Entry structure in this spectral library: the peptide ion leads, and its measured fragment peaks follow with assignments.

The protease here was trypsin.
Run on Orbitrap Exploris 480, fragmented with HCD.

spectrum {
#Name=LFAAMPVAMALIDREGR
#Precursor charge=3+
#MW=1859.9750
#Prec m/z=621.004
m/z	Abundance	ion
1114.5630	47	y10-17
874.9635	191	y16^2+ isotope
874.4565	119	y16^2+
800.9225	917	y15^2+
765.9075	339	y14^2+ isotope
765.4079	251	y14^2+
730.8779	69
729.8859	306	y13^2+
664.3638	1000	y12^2+
607.3023	44
566.3079	57	y10^2+
564.8193	52
517.2852	100	y4
403.2374	91	b4
393.5840	40
332.1986	174	b3
290.1512	96	int(FAA)
261.1619	228	b2
233.1658	432	a2
232.1418	94	y2
175.1197	67	y1
133.9926	39
129.1032	69
120.0814	352	F immonium
105.3351	44
104.0537	52	M immonium
}
Confidence in the match: very strong

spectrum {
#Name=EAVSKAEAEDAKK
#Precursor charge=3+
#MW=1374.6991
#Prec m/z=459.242
m/z	Abundance	ion
930.4716	13
861.4363	78	y8
843.4288	20	y8-18
790.3984	39	y7
768.3902	14	b8-18
731.3257	13
697.3542	39	b7-18
661.3530	40	y6
623.8450	20	y12^2+
590.3175	35	y5
588.3234	51	y11^2+
579.8127	11	y11-17^2+
568.3118	24	b6-18
550.3053	15
538.7853	155	y10^2+
529.7807	30	y10-18^2+
495.2716	46	y9^2+
486.7638	11
461.2742	45	y4
453.2407	34	p-18^3+
447.2311	12
442.2702	50
441.2816	22
425.2533	11
424.2589	117
416.2180	22	int(SKAE)
392.8870	13
388.2194	13
386.6997	11	y7-18^2+
369.1787	12	b4-18
357.1759	52
346.2075	169
339.1705	15
331.1938	27
329.1832	84	int(KAE)
328.1988	67
313.1888	378
297.6649	10
296.1636	13
295.1747	13
286.6572	18	y5-18^2+
275.2089	15	y2
272.1747	17
254.1509	17
242.1513	564
225.1243	105
218.1511	1000
216.1348	45
214.1558	25
201.1233	17
201.0884	28	b2
200.1404	115
200.1052	14
198.1267	10
183.0774	37	b2-18
173.0934	34	a2
155.0819	66
147.1135	101	y1
131.1185	115
130.0872	28	y1-17
129.1028	222	y1-18
114.8276	14
114.8185	10
102.0555	82	a1
}
Confidence in the match: very strong

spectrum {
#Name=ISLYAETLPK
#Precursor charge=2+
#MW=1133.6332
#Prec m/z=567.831
m/z	Abundance	ion
1021.5626	882	y9
988.4953	124
934.5303	626	y8
875.4161	607
856.4476	104
844.4432	79
821.4452	1000	y7
810.4418	147
803.4250	85
760.3858	261	b7-18
742.3894	85
730.3416	157
727.4100	87
691.3586	91
679.3110	128
660.3624	125
659.3736	439
658.3812	835	y6
647.3079	139
617.8372	124
587.3436	221	y5
583.2869	96
578.2873	149
560.2764	108
558.8036	126
550.2866	162
519.2941	232
512.2982	153
476.2662	109
468.2462	113
458.2991	165	y4
448.2700	82
441.2434	138
405.7242	124
357.2507	113	y3
302.1357	84	int(AET)
296.1992	384	b3-18
288.1510	77
277.1557	90	int(LY)
260.1997	300
258.1101	137
254.1504	133
251.1036	109
249.1606	212	int(LY-28)
244.1669	703	y2
226.1570	104	y2-18
201.1245	631	b2
187.0731	96
183.1135	121	b2-18
175.1198	392
173.1294	587	a2
171.1142	83
155.0826	131
147.1135	343	y1
143.1185	378
136.0765	492	Y immonium
130.0873	151	y1-17
129.1029	517	y1-18
129.0672	129
124.0883	97
120.0812	426
110.0720	106
104.0537	113
102.0558	164	E immonium
}
Confidence in the match: very strong

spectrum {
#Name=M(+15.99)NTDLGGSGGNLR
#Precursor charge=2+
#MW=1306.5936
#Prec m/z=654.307
m/z	Abundance	ion
1171.5497	48
1170.5569	32
1160.5688	45	y12
1143.5591	18
1046.5287	220	y11
1028.5170	62	y11-18
945.4801	377	y10
929.4741	25
928.4662	16
830.4528	357	y9
817.4223	18
717.3674	1000	y8
712.3538	78
700.3448	38	y8-17
699.3521	23	y8-18
660.3461	241	y7
645.7989	66	p-17^2+
645.2991	36	p-18^2+
637.3060	18
636.7926	28
622.8162	23
622.3065	18	p-64^2+
613.7962	47
613.3004	22
605.2950	19
603.3241	100	y6
591.2525	40	b5
574.2245	22	b5-17
563.2501	38	a5
546.2236	16
527.2487	21	b5-64
516.2924	105	y5
514.7616	41	y11-18^2+
510.2253	25
478.1626	224	b4
461.1390	66	b4-17
460.1523	51	b4-18
459.2721	21	y4
443.1273	19
414.1638	36	b4-64
397.1383	27
369.1067	19
363.1347	104	b3
346.1100	18	b3-17
345.1255	21	b3-18
341.1116	17
312.1563	18
301.0984	20
299.1356	34	b3-64
282.1100	20
263.0699	20
262.0869	323	b2
245.0602	77	b2-17
244.0771	16	b2-18
229.1190	24	int(DL)
217.0645	135
216.0989	26	int(NT)
201.1246	69	int(DL-28)
199.0716	24
198.0882	75	b2-64
181.0615	28
175.1199	60	y1
153.0669	20
101.0717	18
}
Confidence in the match: very strong

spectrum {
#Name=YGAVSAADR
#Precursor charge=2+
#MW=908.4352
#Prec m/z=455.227
m/z	Abundance	ion
805.4511	32
746.3829	672	y8
728.3658	23	y8-18
722.4341	439
695.3239	39
689.3618	321	y7
684.4324	93
666.4230	25
627.3649	65
625.3740	23
624.3116	40
623.3251	26
618.3238	435	y6
594.3356	47
587.3801	33
570.3459	40
569.3679	25
538.3206	24
532.2596	39
519.2543	1000	y5
519.1532	23
496.3035	47
479.2753	58
457.2576	25
446.7301	36
432.2254	162	y4
425.2451	34
363.2072	127
362.7142	136
361.7207	500
361.1858	66	y3
353.2091	40
342.7201	189
333.7142	117
311.1855	23
292.1306	454	b3
288.6683	27
273.1202	25	y2-17
247.1094	31
244.1678	32
240.1376	36
228.1362	24	int(GAV)
221.0931	616	b2
200.1421	27
199.1454	24
197.1293	99
196.1459	33
193.0981	115	a2
187.1086	106	int(VS)
186.0899	51
175.1198	195	y1
171.1149	56	int(AV)
159.1136	414	int(VS-28)
159.0783	23	int(SA)
158.0939	50	y1-17
148.0769	35
147.1143	41
147.0457	25
143.1190	99	int(AV-28)
136.0763	860	Y immonium
136.0628	28
129.1028	129
129.0665	31	int(GA)
110.0721	34
}
Confidence in the match: very strong